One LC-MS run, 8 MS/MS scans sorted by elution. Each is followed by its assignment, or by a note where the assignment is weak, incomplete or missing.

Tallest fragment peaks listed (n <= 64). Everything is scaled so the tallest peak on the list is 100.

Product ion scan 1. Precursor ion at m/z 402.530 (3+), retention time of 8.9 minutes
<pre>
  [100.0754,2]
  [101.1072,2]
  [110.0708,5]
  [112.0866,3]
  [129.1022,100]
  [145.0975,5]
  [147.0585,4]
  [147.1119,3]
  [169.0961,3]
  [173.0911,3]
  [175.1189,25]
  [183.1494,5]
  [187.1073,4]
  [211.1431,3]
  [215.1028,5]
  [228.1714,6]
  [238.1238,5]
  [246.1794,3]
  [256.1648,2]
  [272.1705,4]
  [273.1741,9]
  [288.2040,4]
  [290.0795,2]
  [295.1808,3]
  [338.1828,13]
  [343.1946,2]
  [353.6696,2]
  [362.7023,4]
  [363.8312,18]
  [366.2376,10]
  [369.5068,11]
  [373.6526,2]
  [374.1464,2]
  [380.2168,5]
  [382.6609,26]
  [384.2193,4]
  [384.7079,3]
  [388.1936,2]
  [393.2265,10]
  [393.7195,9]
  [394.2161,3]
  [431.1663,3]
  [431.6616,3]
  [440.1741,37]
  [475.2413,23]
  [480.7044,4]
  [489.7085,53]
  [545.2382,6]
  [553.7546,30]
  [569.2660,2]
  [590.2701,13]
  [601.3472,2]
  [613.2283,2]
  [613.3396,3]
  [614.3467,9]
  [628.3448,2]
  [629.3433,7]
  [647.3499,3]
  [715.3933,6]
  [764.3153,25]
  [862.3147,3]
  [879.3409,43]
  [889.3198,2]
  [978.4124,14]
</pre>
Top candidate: VKVDC[Propionamide]DHYR, probability 90%
Calculated mass: 1204.5659 Da
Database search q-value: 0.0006
Observed mass: 1204.568 Da
Explained peaks:
- 101.1072: imm(K)
- 110.0708: imm(H)
- 112.0866: imm(R-NH3)
- 175.1189: y1
- 187.1073: int VD-CO
- 211.1431: b2-NH3
- 215.1028: int VD
- 228.1714: b2
- 238.1238: y3++
- 290.0795: int DC[Propionamide]
- 338.1828: y2
- 369.5068: y8+++
- 373.6526: y5-H2O++
- 374.1464: y5-NH3++
- 382.6609: y5++
- 431.1663: y6-H2O++
- 431.6616: y6-NH3++
- 440.1741: y6++
- 475.2413: y3
- 480.7044: y7-H2O++
- 489.7085: y7++
- 545.2382: y8-NH3++
- 553.7546: y8++
- 590.2701: y4
- 764.3153: y5
- 862.3147: y6-NH3
- 879.3409: y6
- 978.4124: y7

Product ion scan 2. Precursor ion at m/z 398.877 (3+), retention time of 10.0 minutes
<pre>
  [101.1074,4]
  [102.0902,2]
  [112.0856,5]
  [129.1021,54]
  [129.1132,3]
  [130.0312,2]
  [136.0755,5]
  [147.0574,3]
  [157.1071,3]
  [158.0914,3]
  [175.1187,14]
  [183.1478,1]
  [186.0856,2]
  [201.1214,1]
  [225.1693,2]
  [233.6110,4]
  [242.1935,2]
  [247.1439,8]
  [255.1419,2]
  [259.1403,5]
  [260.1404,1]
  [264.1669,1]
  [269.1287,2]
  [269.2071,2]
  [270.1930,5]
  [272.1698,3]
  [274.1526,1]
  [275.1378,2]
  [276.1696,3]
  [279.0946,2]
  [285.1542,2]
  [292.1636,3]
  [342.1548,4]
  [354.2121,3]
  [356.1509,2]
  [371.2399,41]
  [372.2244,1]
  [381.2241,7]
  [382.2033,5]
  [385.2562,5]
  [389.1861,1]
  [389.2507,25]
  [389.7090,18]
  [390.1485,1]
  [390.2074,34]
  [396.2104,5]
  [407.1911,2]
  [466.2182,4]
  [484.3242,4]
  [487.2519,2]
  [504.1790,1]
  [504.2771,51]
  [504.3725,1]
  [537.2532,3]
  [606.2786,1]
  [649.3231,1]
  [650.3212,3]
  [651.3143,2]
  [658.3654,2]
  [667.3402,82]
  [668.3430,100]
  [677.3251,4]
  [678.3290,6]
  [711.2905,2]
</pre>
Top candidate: GRHDAC[Propionamide]VLPR, probability 40%; other, probability 60%
Observed mass: 1193.609 Da
Explained peaks:
- 112.0856: imm(R-NH3)
- 129.1132: imm(R)
- 157.1071: y1-H2O
- 158.0914: y1-NH3
- 175.1187: y1
- 233.6110: b4++
- 255.1419: y2-NH3
- 269.1287: b5++
- 272.1698: y2
- 356.1509: b6++
- 385.2562: y3
- 466.2182: b4
- 484.3242: y4
- 537.2532: b5
- 658.3654: y5
- 711.2905: b6

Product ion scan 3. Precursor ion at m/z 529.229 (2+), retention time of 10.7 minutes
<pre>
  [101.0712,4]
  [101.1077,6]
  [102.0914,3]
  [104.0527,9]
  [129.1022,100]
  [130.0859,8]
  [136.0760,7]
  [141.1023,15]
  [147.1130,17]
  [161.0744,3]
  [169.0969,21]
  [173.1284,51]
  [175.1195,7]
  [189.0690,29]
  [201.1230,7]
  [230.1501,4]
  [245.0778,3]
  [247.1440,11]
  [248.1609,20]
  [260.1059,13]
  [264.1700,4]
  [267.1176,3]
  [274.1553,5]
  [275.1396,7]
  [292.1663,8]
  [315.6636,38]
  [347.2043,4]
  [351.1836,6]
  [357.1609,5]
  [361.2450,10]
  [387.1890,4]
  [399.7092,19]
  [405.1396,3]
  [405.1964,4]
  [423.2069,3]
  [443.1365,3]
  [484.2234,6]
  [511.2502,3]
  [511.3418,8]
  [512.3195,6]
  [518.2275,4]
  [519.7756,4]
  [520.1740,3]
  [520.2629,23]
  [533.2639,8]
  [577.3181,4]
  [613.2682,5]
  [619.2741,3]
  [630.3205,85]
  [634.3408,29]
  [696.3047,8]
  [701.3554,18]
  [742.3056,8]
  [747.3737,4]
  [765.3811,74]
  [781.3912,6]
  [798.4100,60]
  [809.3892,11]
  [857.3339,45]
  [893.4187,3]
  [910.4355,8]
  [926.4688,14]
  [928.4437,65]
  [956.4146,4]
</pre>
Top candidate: TVDEEC[Propionamide]YK, probability 75%; other, probability 25%
Observed mass: 1056.443 Da
Explained peaks:
- 101.1077: imm(K)
- 129.1022: y1-H2O
- 130.0859: y1-NH3
- 136.0760: imm(Y)
- 147.1130: y1
- 173.1284: a2
- 201.1230: b2
- 292.1663: y2-H2O
- 484.2234: y3
- 613.2682: y4
- 742.3056: y5
- 857.3339: y6
- 956.4146: y7

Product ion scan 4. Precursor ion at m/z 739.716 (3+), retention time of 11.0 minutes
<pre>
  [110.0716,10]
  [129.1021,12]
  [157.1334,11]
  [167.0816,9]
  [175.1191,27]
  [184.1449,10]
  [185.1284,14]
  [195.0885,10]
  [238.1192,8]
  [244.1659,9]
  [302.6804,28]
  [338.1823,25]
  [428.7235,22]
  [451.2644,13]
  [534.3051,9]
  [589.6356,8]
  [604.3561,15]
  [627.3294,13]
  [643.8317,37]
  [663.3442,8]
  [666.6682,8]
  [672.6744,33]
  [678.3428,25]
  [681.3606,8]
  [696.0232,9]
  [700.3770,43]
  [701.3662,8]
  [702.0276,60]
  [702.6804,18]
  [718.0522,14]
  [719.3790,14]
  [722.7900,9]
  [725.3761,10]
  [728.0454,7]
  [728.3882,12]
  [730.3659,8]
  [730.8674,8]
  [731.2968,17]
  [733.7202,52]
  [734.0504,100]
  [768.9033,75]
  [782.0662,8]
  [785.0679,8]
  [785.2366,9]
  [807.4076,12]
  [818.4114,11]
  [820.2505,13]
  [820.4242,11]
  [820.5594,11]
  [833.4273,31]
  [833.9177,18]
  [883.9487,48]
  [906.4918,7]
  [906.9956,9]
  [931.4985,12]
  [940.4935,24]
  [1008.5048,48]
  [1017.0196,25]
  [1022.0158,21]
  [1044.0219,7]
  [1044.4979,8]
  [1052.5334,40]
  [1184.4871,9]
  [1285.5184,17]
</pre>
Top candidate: IAH[Oxidation]LTEHLSTNKHDVSSRR, probability 90%
Calculated mass: 2216.1410 Da
Taxon: Akkermansia muciniphila
Observed mass: 2216.126 Da
Explained peaks:
- 110.0716: imm(H)
- 157.1334: a2
- 175.1191: y1
- 185.1284: b2
- 302.6804: y5++
- 338.1823: b3
- 428.7235: y7++
- 451.2644: b4
- 534.3051: b5-H2O
- 604.3561: y5
- 627.3294: y16+++
- 643.8317: y11++
- 663.3442: b6-H2O
- 678.3428: y17+++
- 681.3606: b6
- 700.3770: y12++
- 701.3662: y6-H2O
- 702.0276: y18+++
- 719.3790: y6
- 733.7202: precursor-H2O+++
- 734.0504: precursor-NH3+++
- 768.9033: y13++
- 807.4076: b14++
- 818.4114: b7
- 833.4273: y14++
- 883.9487: y15++
- 931.4985: b8
- 940.4935: y16++
- 1008.5048: y17-NH3++
- 1017.0196: y17++
- 1022.0158: b18++
- 1044.0219: y18-NH3++
- 1052.5334: y18++

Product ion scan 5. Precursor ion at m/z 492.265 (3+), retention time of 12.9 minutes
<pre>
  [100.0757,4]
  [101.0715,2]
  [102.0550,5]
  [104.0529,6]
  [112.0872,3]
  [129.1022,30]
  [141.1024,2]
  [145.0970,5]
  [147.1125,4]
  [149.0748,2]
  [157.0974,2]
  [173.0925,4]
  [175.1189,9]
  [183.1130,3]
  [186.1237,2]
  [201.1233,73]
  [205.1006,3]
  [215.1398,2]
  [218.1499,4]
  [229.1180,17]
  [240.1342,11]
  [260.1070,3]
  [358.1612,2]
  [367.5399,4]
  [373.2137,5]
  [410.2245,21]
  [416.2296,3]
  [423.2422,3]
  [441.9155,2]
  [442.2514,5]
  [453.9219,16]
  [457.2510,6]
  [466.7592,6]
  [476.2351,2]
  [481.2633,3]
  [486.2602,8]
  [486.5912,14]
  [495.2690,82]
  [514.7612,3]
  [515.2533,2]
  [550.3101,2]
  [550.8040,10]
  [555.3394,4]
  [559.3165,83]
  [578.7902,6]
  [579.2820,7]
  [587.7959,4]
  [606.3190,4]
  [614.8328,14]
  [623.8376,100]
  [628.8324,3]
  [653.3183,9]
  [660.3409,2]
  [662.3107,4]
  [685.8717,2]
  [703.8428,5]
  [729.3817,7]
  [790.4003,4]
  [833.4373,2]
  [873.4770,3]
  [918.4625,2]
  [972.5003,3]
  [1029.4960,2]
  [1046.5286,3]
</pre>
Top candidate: DLEKGSVC[Propionamide]LQRR, probability 75%; other, probability 25%
Observed mass: 1473.773 Da
Explained peaks:
- 101.0715: imm(Q)
- 102.0550: imm(E)
- 112.0872: imm(R-NH3)
- 175.1189: y1
- 186.1237: int KG
- 201.1233: a2
- 229.1180: b2
- 358.1612: b3
- 373.2137: y9+++
- 416.2296: y10+++
- 423.2422: y6++
- 442.2514: y3-NH3
- 453.9219: y11+++
- 466.7592: y7++
- 486.2602: b4
- 486.5912: precursor-NH3+++
- 495.2690: y8++
- 550.3101: y9-H2O++
- 550.8040: y9-NH3++
- 555.3394: y4-NH3
- 559.3165: y9++
- 614.8328: y10-H2O++
- 623.8376: y10++
- 729.3817: b7
- 972.5003: y8-NH3

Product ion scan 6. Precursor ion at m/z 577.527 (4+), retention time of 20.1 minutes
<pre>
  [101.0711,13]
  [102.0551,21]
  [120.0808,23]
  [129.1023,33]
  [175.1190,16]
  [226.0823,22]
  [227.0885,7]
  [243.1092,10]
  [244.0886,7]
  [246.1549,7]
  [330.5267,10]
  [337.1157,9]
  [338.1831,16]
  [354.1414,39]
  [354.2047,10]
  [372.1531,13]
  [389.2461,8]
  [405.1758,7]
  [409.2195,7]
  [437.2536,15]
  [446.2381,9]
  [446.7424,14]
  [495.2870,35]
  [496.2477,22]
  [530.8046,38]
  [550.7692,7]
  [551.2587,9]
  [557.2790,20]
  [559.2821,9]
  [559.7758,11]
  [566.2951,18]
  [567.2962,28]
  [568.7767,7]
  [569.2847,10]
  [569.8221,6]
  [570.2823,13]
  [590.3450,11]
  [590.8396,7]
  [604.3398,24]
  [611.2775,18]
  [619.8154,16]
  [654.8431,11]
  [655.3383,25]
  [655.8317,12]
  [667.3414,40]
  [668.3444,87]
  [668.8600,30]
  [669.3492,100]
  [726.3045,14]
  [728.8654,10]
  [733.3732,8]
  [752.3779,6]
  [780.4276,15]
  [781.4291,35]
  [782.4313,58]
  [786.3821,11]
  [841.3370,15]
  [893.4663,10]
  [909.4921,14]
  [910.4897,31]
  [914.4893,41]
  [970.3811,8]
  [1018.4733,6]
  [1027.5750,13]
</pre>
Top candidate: RLRLTHPDAFEEDDDSYAR picked at isotope +1, probability 99%
Calculated mass: 2305.0723 Da
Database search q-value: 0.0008
Taxon: Akkermansia muciniphila
Observed mass: 2306.079 Da (M+1 peak)
Explained peaks:
- 102.0551: imm(E)
- 120.0808: imm(F)
- 175.1190: y1
- 246.1549: y2
- 330.5267: b8+++
- 354.2047: b9+++
- 389.2461: b6++
- 409.2195: y3
- 446.2381: b11+++
- 495.2870: b8++
- 496.2477: y4
- 530.8046: b9++
- 604.3398: b10++
- 611.2775: y5
- 668.8600: b11++
- 726.3045: y6
- 733.3732: b12++
- 841.3370: y7
- 970.3811: y8

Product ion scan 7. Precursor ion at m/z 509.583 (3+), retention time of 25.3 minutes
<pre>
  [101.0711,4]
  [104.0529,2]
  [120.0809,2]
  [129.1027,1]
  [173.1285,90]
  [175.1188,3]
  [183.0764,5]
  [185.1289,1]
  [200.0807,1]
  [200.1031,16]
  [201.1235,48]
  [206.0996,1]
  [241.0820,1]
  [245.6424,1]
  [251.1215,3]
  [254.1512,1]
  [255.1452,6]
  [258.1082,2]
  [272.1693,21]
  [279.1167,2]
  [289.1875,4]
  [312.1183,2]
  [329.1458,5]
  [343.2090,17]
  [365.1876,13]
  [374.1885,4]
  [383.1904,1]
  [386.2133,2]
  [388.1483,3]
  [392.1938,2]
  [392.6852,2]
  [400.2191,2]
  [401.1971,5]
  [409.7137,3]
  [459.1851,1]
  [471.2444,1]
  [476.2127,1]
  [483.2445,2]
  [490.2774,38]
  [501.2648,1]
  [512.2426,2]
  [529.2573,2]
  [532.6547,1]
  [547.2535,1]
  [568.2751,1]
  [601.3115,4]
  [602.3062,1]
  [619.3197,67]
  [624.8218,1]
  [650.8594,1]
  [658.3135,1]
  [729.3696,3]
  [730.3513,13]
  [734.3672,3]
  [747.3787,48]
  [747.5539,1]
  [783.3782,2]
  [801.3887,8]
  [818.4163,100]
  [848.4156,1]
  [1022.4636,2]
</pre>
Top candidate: MFILC[Propionamide]NPHNPGGR, probability 40%; other, probability 60%
Observed mass: 1525.727 Da
Explained peaks:
- 104.0529: imm(M)
- 120.0809: imm(F)
- 175.1188: y1
- 251.1215: a2
- 279.1167: b2
- 374.1885: b3-H2O
- 386.2133: y4
- 392.1938: b3
- 568.2751: y10++
- 624.8218: y11++
- 734.3672: y7
- 848.4156: y8
- 1022.4636: y9

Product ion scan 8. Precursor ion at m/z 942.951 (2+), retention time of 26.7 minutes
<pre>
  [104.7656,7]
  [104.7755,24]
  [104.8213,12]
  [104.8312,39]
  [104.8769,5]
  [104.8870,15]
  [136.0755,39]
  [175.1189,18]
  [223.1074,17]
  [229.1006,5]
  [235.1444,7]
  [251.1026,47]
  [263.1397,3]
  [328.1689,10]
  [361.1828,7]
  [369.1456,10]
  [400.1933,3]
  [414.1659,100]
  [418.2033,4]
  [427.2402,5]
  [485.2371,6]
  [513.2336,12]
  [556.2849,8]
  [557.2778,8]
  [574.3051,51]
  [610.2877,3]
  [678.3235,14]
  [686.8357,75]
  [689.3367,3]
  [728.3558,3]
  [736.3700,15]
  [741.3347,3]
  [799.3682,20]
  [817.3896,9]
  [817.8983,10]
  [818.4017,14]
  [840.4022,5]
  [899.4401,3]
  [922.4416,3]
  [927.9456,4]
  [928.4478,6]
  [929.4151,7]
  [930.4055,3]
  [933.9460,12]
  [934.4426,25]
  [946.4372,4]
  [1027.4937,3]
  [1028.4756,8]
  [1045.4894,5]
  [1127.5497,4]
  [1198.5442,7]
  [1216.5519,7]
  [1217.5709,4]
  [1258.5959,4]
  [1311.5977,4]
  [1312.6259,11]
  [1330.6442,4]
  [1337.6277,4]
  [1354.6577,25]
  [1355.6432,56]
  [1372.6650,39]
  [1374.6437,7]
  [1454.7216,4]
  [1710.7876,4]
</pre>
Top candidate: SYYVPMVVEQDGRGER, probability 99%
Calculated mass: 1883.8836 Da
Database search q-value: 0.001
Taxon: Akkermansia muciniphila
Observed mass: 1883.887 Da
Explained peaks:
- 136.0755: imm(Y)
- 175.1189: y1
- 223.1074: a2
- 229.1006: int PM
- 235.1444: int YV-CO
- 251.1026: b2
- 263.1397: int YV
- 328.1689: int VPM
- 361.1828: y3
- 400.1933: int GRGE
- 414.1659: b3
- 427.2402: int VPMV
- 485.2371: a4
- 513.2336: b4
- 557.2778: y5-NH3
- 574.3051: y5
- 610.2877: b5
- 678.3235: y12-NH3++
- 686.8357: y12++
- 689.3367: y6
- 736.3700: y13++
- 741.3347: b6
- 817.3896: y7
- 817.8983: y14++
- 818.4017: y14++ M+1
- 840.4022: b7
- 899.4401: y15++
- 929.4151: y8-NH3
- 933.9460: precursor-H2O++
- 934.4426: precursor-NH3++
- 946.4372: y8
- 1027.4937: y9-H2O
- 1028.4756: y9-NH3
- 1045.4894: y9
- 1127.5497: y10-NH3
- 1258.5959: y11-NH3
- 1311.5977: b11
- 1354.6577: y12-H2O
- 1355.6432: y12-NH3
- 1372.6650: y12
- 1454.7216: y13-NH3
- 1710.7876: b15

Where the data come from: Organism of origin: Akkermansia muciniphila ATCC BAA-835. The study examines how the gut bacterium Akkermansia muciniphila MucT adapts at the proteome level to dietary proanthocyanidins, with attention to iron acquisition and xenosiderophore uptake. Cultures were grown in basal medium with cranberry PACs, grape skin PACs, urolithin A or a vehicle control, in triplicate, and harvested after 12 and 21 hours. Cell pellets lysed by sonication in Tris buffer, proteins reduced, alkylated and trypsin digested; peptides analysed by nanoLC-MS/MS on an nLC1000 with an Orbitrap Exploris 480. Sample details: strain: MucT (ATCC BAA-835); material: cells; medium: basal medium; treatment: vehicle control; time: 12 h. Digestion enzyme: trypsin. Instrument: Orbitrap Exploris 480 (fragmentation by HCD).